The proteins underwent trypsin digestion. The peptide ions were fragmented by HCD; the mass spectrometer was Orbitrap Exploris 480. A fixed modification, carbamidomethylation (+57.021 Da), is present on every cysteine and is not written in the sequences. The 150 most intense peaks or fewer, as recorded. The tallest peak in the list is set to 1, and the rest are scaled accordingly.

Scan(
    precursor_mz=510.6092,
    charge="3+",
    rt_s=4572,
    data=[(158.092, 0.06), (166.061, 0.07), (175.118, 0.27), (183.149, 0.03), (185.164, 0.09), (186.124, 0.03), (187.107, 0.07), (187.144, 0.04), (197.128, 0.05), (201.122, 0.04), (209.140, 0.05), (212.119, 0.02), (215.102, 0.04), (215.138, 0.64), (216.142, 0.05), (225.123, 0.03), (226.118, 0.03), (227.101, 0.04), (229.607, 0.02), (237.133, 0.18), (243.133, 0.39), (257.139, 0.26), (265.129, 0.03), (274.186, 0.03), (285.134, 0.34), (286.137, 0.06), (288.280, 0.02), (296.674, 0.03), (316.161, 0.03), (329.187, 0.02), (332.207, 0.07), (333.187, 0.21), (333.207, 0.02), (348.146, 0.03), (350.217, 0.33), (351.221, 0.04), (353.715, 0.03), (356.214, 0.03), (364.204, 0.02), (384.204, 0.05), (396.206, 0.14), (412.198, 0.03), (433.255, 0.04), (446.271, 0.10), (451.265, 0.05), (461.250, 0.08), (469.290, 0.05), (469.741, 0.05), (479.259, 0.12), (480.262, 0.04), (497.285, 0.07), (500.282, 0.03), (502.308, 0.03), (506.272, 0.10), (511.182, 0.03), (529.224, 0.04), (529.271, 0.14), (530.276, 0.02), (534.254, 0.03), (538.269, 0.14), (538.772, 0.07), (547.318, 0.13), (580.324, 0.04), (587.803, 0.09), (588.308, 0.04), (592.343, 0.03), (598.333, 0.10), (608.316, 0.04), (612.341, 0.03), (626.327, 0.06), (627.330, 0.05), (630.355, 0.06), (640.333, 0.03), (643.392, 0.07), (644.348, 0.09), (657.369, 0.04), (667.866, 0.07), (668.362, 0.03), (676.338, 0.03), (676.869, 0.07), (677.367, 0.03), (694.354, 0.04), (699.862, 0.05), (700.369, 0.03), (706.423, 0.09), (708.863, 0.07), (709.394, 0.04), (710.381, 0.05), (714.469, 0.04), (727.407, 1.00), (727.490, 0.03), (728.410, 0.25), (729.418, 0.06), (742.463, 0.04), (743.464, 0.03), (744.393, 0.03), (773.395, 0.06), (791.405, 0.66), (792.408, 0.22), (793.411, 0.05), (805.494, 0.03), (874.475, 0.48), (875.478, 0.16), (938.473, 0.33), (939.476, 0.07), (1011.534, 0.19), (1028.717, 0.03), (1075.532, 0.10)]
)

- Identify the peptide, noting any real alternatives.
  IELVHFPM(ox)TIGTR
Certainty: confident
Could also be: -

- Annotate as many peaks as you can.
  {"158.092": "y1-NH3", "175.118": "y1", "209.140": "int. VH-CO", "215.138": "a2", "216.142": "a2 iso1", "225.123": "b2-H2O", "237.133": "int. VH", "243.133": "b2", "257.139": "int. HF-CO", "285.134": "int. HF", "286.137": "int. HF iso1", "296.674": "b5(2+)", "316.161": "y3-NH3", "333.187": "y3", "350.217": "int. LVH", "351.221": "int. LVH iso1", "356.214": "b3", "364.204": "y7-CH4SO(2+)", "384.204": "int. VHF", "396.206": "y7(2+)", "446.271": "y4", "469.741": "y8(2+)", "479.259": "int. ELVH", "480.262": "int. ELVH iso1", "497.285": "int. LVHF", "506.272": "y9-CH4SO(2+)", "529.224": "int. HFPM(ox)", "538.269": "y9(2+)", "538.772": "y9(2+) iso1", "547.318": "y5", "587.803": "y10(2+)", "588.308": "y10(2+) iso1", "592.343": "b5", "630.355": "y6-CH4SO", "644.348": "y11(2+)", "676.338": "y6-H2O", "676.869": "y12-CH4SO(2+)", "677.367": "y12-CH4SO(2+) iso1", "694.354": "y6", "699.862": "y12-H2O(2+)", "700.369": "y12-H2O(2+) iso1", "708.863": "y12(2+)", "727.407": "y7-CH4SO", "728.410": "y7-CH4SO iso1", "729.418": "y7-CH4SO iso2", "773.395": "y7-H2O", "791.405": "y7", "792.408": "y7 iso1", "793.411": "y7 iso2", "874.475": "y8-CH4SO", "875.478": "y8-CH4SO iso1", "938.473": "y8", "939.476": "y8 iso1", "1011.534": "y9-CH4SO", "1075.532": "y9"}